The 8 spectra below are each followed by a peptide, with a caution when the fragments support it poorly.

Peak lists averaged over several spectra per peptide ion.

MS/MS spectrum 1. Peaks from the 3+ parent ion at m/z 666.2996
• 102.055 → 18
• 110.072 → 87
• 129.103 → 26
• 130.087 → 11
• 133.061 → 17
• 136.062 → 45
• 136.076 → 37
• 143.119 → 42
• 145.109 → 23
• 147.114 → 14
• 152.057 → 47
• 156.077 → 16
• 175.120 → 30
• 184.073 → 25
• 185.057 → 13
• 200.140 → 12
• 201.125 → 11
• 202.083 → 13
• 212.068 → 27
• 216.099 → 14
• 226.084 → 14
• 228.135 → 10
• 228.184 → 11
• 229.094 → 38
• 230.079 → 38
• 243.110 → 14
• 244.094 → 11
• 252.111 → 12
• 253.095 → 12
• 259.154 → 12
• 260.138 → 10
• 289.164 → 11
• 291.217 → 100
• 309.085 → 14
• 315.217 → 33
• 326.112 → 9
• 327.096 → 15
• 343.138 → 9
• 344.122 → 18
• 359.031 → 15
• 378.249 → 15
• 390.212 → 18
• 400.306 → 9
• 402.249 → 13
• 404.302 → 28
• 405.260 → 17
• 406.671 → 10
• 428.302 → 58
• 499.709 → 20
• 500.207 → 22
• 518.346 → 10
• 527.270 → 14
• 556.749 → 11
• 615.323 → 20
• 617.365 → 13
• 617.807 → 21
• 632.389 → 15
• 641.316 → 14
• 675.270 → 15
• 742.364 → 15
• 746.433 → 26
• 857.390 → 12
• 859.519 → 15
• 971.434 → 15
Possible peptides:
1. [iTRAQ4plex]-GIISS[Phospho]NETNDTNHTNR (toss-up)
2. [iTRAQ4plex]-GIIS[Phospho]SNETNDTNHTNR (long shot)
3. [iTRAQ4plex]-GIISSNET[Phospho]NDTNHTNR (long shot)
The site of the modification is ambiguous.
Peak annotations for the first candidate: Imm-E 102.055; Imm-H 110.072; tag ion 145.109; y1 175.120; y2 289.164; b2 315.217; y3 390.212; a3 400.306; b3 428.302; y4 527.270; y5 641.316; y6 742.364; y7 857.390; y8 971.434

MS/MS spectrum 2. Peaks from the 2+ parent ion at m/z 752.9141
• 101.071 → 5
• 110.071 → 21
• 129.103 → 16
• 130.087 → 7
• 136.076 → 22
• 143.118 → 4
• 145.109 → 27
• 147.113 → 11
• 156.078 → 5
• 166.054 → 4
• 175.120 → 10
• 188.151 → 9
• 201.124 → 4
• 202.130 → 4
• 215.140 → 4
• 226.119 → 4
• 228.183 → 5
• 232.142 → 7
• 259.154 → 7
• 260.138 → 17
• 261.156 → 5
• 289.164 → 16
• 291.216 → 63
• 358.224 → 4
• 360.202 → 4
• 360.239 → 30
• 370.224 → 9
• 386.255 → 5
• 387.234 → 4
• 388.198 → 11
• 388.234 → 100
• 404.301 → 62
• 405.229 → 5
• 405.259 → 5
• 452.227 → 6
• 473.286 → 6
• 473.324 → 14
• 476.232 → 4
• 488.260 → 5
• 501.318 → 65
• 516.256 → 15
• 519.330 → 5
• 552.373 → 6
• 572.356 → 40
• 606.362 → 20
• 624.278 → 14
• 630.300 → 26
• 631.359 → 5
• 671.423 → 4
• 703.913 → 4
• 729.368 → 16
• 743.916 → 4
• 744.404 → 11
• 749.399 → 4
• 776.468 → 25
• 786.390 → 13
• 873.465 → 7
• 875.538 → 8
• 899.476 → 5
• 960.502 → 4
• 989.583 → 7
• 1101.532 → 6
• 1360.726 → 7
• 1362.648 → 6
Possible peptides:
1. [iTRAQ4plex]-DQQNVGISDLK[iTRAQ4plex] (near certain)
Mods: an iTRAQ 4-plex tag on the N-terminus and an iTRAQ 4-plex tag on K11
Matched intensity: 49%
Backbone bonds with an ion: 10 of 10
Peak annotations: Imm-Q 101.071; tag ion 145.109; int(IS) 201.124; a1 232.142; b1 260.138; y1 291.216; a2 360.202; b2 388.198; y2 404.301; a3 488.260; y3-H2O 501.318; b3 516.256; y3 519.330; y4 606.362; b4 630.300; b5 729.368; p-H2O²⁺ 743.916; p-NH3²⁺ 744.404; y6 776.468; b6 786.390; y7 875.538; b7 899.476; y8 989.583; b9 1101.532

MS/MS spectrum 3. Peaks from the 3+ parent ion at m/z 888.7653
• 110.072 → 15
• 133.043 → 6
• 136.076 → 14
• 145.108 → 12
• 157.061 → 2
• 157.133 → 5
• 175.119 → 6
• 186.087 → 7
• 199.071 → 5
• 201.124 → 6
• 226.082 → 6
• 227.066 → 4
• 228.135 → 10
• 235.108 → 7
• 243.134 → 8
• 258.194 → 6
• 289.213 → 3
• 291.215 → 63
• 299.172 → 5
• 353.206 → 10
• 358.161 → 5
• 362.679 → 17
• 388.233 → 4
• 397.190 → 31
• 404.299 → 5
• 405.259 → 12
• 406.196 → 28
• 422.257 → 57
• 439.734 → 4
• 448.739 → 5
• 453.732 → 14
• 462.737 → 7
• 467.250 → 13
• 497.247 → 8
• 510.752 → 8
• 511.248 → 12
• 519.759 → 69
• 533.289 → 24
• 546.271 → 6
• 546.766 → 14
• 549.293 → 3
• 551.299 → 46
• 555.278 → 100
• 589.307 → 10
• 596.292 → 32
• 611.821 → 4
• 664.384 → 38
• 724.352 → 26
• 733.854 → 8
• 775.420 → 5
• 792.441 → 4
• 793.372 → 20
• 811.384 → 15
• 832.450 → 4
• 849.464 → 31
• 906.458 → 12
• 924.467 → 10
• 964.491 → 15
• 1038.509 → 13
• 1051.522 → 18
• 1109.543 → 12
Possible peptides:
1. [iTRAQ4plex]-AHNEQSLNALEDFSDGQIEMK[iTRAQ4plex] (near certain)
Mods: an iTRAQ 4-plex tag on the N-terminus and an iTRAQ 4-plex tag on K21
Matched intensity: 89%
Backbone bonds with an ion: 18 of 20
Peak annotations: Imm-H 110.072; tag ion 145.108; int(NA) 186.087; int(SL) 201.124; int(LN) 228.135; int(FS) 235.108; int(LE) 243.134; y1 291.215; int(LNA) 299.172; b2 353.206; int(LED) 358.161; b5²⁺ 362.679; b6-H2O²⁺ 397.190; b6²⁺ 406.196; y2 422.257; b7-H2O²⁺ 453.732; b7²⁺ 462.737; b3 467.250; b8-H2O²⁺ 510.752; b8-NH3²⁺ 511.248; b8²⁺ 519.759; y3-H2O 533.289; b9-H2O²⁺ 546.271; b9-NH3²⁺ 546.766; y3 551.299; b9²⁺ 555.278; b4 596.292; b10²⁺ 611.821; y4 664.384; b5 724.352; b12²⁺ 733.854; y5-NH3 775.420; y5 792.441; b6-H2O 793.372; b6 811.384; y6 849.464; b7-H2O 906.458; b7 924.467; y7 964.491; b8 1038.509; y8 1051.522; b9 1109.543

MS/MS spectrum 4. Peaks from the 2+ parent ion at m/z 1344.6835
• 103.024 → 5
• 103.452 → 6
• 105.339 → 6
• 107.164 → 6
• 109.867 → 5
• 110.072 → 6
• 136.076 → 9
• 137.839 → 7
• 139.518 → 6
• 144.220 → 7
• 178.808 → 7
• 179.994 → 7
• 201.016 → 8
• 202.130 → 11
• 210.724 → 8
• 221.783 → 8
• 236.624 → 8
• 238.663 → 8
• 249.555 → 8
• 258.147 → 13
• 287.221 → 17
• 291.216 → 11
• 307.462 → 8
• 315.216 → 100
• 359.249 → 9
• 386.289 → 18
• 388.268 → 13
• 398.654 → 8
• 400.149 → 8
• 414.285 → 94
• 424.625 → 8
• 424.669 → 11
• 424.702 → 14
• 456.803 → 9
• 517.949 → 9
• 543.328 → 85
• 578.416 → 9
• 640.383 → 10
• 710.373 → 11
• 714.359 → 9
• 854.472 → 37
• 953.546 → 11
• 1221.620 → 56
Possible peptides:
1. [iTRAQ4plex]-GLVEPVDVVDNADGTQTVNYVPSR (very likely)
Mods: an iTRAQ 4-plex tag on the N-terminus
Matched intensity: 63%
Backbone bonds with an ion: 8 of 23
Peak annotations: Imm-Y 136.076; b1 202.130; a2 287.221; b2 315.216; a3 386.289; b3 414.285; b4 543.328; b5 640.383; b7 854.472; b8 953.546; y11 1221.620

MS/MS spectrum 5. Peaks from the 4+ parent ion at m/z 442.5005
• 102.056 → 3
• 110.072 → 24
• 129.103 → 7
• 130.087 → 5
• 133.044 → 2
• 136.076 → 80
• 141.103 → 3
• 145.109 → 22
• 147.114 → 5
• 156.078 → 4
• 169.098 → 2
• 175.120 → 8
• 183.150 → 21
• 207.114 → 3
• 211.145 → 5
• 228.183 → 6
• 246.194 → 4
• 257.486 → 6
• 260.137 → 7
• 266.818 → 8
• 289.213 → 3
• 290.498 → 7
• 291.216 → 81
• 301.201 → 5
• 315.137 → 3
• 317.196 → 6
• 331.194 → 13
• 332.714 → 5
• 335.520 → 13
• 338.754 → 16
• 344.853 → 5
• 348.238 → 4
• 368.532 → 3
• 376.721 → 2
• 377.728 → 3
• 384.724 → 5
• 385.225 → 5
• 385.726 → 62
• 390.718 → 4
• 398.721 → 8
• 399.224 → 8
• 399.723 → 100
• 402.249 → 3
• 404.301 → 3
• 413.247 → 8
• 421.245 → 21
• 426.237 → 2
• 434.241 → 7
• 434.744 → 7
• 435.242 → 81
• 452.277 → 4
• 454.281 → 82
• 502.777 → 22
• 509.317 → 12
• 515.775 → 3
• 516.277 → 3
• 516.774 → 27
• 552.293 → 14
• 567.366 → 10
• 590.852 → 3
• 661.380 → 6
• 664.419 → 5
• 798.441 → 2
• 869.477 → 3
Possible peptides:
1. [iTRAQ4plex]-DK[iTRAQ4plex]EHAYAPIYK[iTRAQ4plex] (near certain)
Mods: an iTRAQ 4-plex tag on the N-terminus, an iTRAQ 4-plex tag on K2 and an iTRAQ 4-plex tag on K11
Matched intensity: 69%
Backbone bonds with an ion: 9 of 10
Peak annotations: Imm-E 102.056; Imm-H 110.072; Imm-Y 136.076; int(AP-CO) 141.103; tag ion 145.109; int(AP) 169.098; int(PI-CO) 183.150; int(PI) 211.145; b1 260.137; b4³⁺ 266.818; b5³⁺ 290.498; y1 291.216; b3²⁺ 331.194; y4²⁺ 332.714; b6³⁺ 344.853; b7³⁺ 368.532; b4-H2O²⁺ 390.718; b4²⁺ 399.723; int(K[iTRAQ4plex]E) 402.249; b5-H2O²⁺ 426.237; b5²⁺ 435.242; y2 454.281; b6²⁺ 516.774; b7²⁺ 552.293; y3 567.366; b3 661.380; y4 664.419; b4 798.441; b5 869.477

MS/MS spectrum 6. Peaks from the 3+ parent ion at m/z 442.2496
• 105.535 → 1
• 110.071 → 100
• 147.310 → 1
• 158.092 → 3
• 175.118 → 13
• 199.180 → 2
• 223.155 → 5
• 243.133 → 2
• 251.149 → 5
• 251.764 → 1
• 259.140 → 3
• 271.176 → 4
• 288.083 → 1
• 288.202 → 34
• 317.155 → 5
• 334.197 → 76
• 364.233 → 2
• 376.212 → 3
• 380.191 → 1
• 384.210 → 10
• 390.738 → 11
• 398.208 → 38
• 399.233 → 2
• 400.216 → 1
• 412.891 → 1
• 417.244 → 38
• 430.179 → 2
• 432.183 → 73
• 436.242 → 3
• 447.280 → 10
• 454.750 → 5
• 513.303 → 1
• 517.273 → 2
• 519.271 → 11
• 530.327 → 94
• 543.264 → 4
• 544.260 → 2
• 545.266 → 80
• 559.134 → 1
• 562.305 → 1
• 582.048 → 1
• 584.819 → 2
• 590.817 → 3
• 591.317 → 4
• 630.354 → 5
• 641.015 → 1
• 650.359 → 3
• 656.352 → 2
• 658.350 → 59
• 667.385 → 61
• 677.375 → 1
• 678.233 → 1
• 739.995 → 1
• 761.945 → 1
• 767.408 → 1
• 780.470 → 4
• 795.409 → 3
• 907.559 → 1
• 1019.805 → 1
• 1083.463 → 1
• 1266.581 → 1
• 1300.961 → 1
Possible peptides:
1. [iTRAQ4plex]-GDDILHIELR (near certain)
Mods: an iTRAQ 4-plex tag on the N-terminus
Matched intensity: 93%
Backbone bonds with an ion: 9 of 9
Peak annotations: Imm-H 110.071; y1-NH3 158.092; y1 175.118; int(LH-CO) 223.155; int(IE) 243.133; int(LH) 251.149; y2-NH3 271.176; y2 288.202; b2 317.155; y5²⁺ 334.197; int(ILH) 364.233; int(HIE) 380.191; y6²⁺ 390.738; b6²⁺ 398.208; y3-H2O 399.233; y3-NH3 400.216; y3 417.244; b3 432.183; p-H2O³⁺ 436.242; y7²⁺ 447.280; b7²⁺ 454.750; y4-NH3 513.303; a4 517.273; b8²⁺ 519.271; y4 530.327; b4 545.266; y9²⁺ 562.305; a5 630.354; y5-NH3 650.359; b5 658.350; y5 667.385; a6 767.408; y6 780.470; b6 795.409

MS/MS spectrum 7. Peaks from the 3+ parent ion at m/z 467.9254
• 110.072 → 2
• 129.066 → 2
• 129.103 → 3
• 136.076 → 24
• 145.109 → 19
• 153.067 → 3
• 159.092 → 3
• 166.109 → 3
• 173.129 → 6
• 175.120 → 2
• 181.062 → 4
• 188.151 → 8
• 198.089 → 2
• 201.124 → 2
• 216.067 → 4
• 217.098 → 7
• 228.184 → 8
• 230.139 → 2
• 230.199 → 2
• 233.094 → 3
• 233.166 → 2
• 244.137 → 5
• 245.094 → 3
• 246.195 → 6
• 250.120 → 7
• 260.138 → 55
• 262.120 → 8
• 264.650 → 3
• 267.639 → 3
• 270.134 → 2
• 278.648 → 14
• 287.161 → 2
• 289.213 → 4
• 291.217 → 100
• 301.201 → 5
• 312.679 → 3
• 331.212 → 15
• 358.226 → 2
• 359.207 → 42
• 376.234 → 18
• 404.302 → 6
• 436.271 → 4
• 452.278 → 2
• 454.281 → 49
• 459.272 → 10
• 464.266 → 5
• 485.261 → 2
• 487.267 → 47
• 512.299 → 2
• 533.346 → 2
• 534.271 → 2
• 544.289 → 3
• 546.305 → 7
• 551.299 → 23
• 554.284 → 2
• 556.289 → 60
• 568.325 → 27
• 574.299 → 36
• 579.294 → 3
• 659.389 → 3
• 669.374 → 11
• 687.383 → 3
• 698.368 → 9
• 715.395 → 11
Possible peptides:
1. [iTRAQ4plex]-DVQSLFNYK[iTRAQ4plex] (near certain)
Mods: an iTRAQ 4-plex tag on the N-terminus and an iTRAQ 4-plex tag on K9
Matched intensity: 77%
Backbone bonds with an ion: 8 of 8
Peak annotations: Imm-Y 136.076; tag ion 145.109; int(SL-CO) 173.129; int(SL) 201.124; b1 260.138; int(FN) 262.120; y1 291.217; a2 331.212; b2 359.207; y2-H2O 436.271; y2 454.281; a3 459.272; b3 487.267; a4 546.305; y3-NH3 551.299; b4-H2O 556.289; y3 568.325; b4 574.299; a5 659.389; b5-H2O 669.374; b5 687.383; y4-NH3 698.368; y4 715.395

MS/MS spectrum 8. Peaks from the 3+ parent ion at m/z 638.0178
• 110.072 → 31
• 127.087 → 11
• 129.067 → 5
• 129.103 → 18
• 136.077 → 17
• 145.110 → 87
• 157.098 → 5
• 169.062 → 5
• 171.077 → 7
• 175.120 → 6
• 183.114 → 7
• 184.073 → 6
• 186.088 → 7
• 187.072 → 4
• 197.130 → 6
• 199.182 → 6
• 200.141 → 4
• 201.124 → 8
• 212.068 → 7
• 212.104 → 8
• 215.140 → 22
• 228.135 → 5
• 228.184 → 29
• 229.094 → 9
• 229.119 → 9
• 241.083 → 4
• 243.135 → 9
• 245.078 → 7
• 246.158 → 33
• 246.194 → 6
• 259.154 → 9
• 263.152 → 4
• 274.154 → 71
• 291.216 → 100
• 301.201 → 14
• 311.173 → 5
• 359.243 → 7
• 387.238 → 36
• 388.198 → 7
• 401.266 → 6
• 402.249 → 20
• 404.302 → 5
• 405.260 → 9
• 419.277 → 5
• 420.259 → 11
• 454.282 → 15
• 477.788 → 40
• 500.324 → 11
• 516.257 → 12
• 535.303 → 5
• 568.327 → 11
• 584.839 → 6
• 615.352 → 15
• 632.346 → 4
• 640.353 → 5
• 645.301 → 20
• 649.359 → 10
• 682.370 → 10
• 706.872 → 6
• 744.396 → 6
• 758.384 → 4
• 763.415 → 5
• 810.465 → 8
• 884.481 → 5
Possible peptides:
1. [iTRAQ4plex]-EIIDEVDK[iTRAQ4plex]NNYK[iTRAQ4plex] (near certain)
Mods: an iTRAQ 4-plex tag on the N-terminus, an iTRAQ 4-plex tag on K8 and an iTRAQ 4-plex tag on K12
Matched intensity: 60%
Backbone bonds with an ion: 11 of 11
Peak annotations: Imm-Y 136.077; tag ion 145.110; int(ID-CO) 201.124; int(NN) 229.094; int(ID) 229.119; int(DE) 245.078; a1 246.158; b1 274.154; y1 291.216; a2 359.243; b2 387.238; y2 454.282; y5²⁺ 477.788; b3 500.324; y6²⁺ 535.303; y3 568.327; y7²⁺ 584.839; b4 615.352; p-NH3³⁺ 632.346; y8-H2O²⁺ 640.353; y8²⁺ 649.359; y4 682.370; y9²⁺ 706.872; b5 744.396; y10²⁺ 763.415

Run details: Sample source (organism): Plasmodium falciparum. Fragmentation: HCD.